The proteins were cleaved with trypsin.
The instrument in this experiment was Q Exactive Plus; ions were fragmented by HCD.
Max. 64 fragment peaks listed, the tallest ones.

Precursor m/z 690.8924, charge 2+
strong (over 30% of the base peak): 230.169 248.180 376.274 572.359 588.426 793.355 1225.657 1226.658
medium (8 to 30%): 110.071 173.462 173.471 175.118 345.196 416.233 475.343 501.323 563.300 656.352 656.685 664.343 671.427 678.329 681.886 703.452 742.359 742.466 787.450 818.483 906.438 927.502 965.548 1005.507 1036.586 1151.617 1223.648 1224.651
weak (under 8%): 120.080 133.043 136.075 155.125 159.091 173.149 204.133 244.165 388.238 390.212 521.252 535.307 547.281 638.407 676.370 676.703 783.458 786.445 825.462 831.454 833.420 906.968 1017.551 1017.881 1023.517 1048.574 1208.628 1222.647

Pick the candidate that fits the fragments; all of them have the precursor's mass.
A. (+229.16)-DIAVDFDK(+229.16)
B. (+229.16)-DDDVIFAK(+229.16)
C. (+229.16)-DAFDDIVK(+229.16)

It is C, (+229.16)-DAFDDIVK(+229.16). Counting the matched b and y ions gives 4 for A, 4 for B and 14 for C.

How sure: 0.99
Marked peaks: 120.080 -> Imm-F; 230.169 -> intact tag; 345.196 -> b1; 376.274 -> y1; 388.238 -> a2; 416.233 -> b2; 475.343 -> y2; 535.307 -> a3; 563.300 -> b3; 588.426 -> y3; 678.329 -> b4; 681.886 -> prec-H2O++; 703.452 -> y4; 793.355 -> b5; 818.483 -> y5; 906.438 -> b6; 965.548 -> y6; 1005.507 -> b7; 1036.586 -> y7